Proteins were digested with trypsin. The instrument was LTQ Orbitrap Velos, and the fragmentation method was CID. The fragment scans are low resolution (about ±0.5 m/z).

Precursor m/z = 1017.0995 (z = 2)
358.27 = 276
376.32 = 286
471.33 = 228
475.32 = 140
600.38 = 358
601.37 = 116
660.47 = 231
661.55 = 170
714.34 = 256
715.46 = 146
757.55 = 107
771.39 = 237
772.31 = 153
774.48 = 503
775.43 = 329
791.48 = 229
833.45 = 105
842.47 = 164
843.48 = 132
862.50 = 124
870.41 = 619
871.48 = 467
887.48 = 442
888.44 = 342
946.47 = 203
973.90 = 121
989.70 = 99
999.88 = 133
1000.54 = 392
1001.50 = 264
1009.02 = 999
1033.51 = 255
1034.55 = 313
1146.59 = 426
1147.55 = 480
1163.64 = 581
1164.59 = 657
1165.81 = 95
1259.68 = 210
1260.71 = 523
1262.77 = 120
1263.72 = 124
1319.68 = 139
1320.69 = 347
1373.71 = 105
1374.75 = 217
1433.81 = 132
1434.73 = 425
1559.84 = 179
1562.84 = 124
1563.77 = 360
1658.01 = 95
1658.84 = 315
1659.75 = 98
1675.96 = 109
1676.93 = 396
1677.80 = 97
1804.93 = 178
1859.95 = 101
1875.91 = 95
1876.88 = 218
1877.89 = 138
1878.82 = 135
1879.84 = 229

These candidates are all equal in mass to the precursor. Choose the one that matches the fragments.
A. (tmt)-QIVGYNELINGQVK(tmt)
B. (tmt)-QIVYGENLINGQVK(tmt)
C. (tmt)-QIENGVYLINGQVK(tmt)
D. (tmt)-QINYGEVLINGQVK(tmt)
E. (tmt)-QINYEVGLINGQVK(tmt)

(tmt)-QIENGVYLINGQVK(tmt), option C.

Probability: 99%
Peak assignments:
mz,ion
1009.02,precursor-NH3(2+)
870.41,b_6
1163.64,y_8
774.48,y_5
887.48,y_6
1146.59,b_8
1000.54,y_7
600.38,b_3
376.32,y_1
358.27,b_1 or y_1-H2O
1001.50,y_7+i
714.34,b_4
1033.51,b_7
771.39,b_5
660.47,y_4 or y_10(2+)
471.33,b_2
1259.68,b_9
842.47,a_6
772.31,b_5+i
715.46,b_4+i
475.32,y_2
1319.68,y_10
1433.81,y_11
1562.84,y_12
1262.77,y_9
601.37,b_3+i
1675.96,y_13
1373.71,b_10
1658.01,b_13